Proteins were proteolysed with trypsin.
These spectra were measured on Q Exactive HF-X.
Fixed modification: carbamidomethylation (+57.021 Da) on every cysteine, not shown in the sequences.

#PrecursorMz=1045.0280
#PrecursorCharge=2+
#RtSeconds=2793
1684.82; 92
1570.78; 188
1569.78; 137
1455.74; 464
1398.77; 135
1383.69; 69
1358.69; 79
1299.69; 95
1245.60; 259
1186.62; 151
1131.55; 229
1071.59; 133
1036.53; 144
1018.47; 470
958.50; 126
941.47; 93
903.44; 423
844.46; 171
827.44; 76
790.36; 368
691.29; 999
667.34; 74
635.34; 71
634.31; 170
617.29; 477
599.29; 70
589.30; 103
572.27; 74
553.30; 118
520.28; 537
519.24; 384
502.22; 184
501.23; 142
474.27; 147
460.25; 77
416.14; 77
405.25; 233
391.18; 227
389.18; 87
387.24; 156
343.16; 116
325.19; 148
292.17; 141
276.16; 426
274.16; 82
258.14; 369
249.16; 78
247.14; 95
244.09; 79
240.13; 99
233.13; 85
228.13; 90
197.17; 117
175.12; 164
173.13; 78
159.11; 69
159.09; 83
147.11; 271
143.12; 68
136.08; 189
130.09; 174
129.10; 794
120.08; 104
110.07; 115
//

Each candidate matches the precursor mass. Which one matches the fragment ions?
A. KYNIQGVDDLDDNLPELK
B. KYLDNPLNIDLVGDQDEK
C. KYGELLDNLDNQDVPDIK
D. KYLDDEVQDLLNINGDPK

Option B. The b and y ion matches total 3 for A, 24 for B, 2 for C and 6 for D.

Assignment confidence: 99%
Peaks accounted for: y1-H2O = 129.10, y1-NH3 = 130.09, imm. Y = 136.08, y1 = 147.11, internal LN = 228.13, internal DQ = 244.09, y2-H2O = 258.14, b2-H2O = 274.16, y2 = 276.16, b2 = 292.17, internal NPL = 325.19, internal LDN = 343.16, b3-H2O = 387.24, y3 = 391.18, b3 = 405.25, internal GDQD = 416.14, y4-H2O = 501.23, y4-NH3 = 502.22, y4 = 519.24, b4 = 520.28, internal PLNID = 553.30, b5-NH3 = 617.29, b5 = 634.31, y6 = 691.29, y7 = 790.36, b7 = 844.46, y8 = 903.44, b8-NH3 = 941.47, b8 = 958.50, y9 = 1018.47, b9 = 1071.59, y10 = 1131.55, b10 = 1186.62, y11 = 1245.60, b11 = 1299.69, y12 = 1358.69, b12 = 1398.77, y13 = 1455.74, y14 = 1569.78, y14 iso1 = 1570.78, y15 = 1684.82